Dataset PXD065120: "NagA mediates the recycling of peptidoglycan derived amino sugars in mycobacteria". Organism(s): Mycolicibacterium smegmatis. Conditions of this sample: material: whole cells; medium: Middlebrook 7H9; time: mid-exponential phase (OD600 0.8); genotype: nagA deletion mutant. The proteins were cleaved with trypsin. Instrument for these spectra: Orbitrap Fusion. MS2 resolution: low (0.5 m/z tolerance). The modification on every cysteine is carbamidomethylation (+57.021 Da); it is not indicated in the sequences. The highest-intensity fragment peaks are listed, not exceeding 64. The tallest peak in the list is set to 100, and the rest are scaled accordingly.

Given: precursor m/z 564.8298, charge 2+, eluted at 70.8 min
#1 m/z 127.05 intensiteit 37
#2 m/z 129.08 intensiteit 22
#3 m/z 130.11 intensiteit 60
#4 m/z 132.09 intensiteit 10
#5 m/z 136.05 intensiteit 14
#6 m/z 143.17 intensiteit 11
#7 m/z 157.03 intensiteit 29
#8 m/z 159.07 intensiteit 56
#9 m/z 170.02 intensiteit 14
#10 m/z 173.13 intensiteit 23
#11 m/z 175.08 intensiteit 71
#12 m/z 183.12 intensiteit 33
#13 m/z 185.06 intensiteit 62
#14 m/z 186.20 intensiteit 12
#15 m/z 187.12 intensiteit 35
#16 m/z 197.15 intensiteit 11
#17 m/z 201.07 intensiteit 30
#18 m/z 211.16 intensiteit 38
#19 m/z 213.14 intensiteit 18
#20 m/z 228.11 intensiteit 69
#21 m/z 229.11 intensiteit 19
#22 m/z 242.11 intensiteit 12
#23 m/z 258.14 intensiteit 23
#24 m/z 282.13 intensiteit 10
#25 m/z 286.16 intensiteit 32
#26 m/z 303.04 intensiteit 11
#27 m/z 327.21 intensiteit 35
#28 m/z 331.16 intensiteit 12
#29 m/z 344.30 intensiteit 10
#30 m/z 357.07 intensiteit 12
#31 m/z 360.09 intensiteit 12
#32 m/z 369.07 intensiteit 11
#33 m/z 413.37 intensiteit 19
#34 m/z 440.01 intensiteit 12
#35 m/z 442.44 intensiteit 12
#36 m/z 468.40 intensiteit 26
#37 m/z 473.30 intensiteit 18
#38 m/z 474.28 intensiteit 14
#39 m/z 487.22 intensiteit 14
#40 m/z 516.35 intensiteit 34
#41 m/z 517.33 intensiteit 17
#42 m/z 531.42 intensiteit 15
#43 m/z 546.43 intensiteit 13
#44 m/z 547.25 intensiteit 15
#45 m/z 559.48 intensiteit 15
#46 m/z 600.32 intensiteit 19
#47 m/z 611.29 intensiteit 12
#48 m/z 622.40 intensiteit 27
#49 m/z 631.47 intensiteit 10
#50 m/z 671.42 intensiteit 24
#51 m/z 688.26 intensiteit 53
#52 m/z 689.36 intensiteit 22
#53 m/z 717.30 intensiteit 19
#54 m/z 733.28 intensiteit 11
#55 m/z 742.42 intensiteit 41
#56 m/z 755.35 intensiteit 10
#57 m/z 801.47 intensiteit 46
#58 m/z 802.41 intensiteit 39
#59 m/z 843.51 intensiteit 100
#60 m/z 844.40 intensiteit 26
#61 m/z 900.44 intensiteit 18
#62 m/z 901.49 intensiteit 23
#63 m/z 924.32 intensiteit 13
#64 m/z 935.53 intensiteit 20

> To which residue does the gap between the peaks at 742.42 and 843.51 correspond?
It works out to 101.09, which fits threonine (T) (residue mass 101.05).

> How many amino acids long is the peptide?
A total of 10 residues.

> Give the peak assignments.
y1+: 175.08
y4+: 487.22
y5+: 600.32
y6+: 671.42
y7+: 742.42
y8+: 843.51
b2+: 286.16
y1-H2O+: 157.03
a2+: 258.14
imm. W: 159.07
y8+ iso1: 844.40

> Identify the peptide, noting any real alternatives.
VWTAALQALR
Confidence: 99%

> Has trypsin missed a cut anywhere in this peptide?
None.

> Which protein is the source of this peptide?
Alkyl hydroperoxide reductase E (MSMEG_4320, A0R0A7), residues 146 to 155.

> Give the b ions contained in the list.
b2.

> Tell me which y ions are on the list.
y1, y4, y5, y6, y7 and y8.